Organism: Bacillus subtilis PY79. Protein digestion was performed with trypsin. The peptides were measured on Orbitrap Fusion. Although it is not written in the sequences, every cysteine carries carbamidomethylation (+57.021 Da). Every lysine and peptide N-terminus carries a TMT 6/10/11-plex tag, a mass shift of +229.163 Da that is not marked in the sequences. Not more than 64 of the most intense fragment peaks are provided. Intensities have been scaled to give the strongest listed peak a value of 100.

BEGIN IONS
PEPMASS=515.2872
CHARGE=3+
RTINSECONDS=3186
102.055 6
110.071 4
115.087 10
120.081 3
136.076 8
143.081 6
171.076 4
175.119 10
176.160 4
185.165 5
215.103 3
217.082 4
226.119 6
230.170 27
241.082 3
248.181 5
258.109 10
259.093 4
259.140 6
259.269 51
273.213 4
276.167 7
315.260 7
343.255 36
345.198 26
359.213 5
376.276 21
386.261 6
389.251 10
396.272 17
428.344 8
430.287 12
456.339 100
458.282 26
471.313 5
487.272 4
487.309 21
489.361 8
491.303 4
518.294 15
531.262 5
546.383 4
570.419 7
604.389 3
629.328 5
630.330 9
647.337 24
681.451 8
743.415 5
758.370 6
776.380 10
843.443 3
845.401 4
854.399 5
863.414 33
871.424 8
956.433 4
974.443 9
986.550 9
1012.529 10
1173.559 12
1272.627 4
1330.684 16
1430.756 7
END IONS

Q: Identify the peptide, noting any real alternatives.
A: LLPQSEEEITR
Chance of being right: 99%

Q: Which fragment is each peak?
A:
E immonium 102.055
y1+ 175.119
internal SE 217.082
internal PQ 226.119
tag ion 230.170
internal EE-H2O 241.082
internal EE 259.093
y2-NH3+ 259.140
y2+ 276.167
a1+ 315.260
b1+ 343.255
y3+ 389.251
a2+ 428.344
b2+ 456.339
y4+ 518.294
y5-H2O+ 629.328
y5+ 647.337
b4+ 681.451
y6-H2O+ 758.370
y6+ 776.380
y7-H2O+ 845.401
y7+ 863.414
y8-NH3+ 974.443

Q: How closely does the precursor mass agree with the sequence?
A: The expected m/z is 515.2892, making the error -3.8 ppm.

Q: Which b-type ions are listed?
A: b1, b2 and b4.

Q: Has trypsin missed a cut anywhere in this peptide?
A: Zero.

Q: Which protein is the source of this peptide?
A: Fructose-1,6-bisphosphatase class 2 (glpX, Q03224), residues 232 to 242.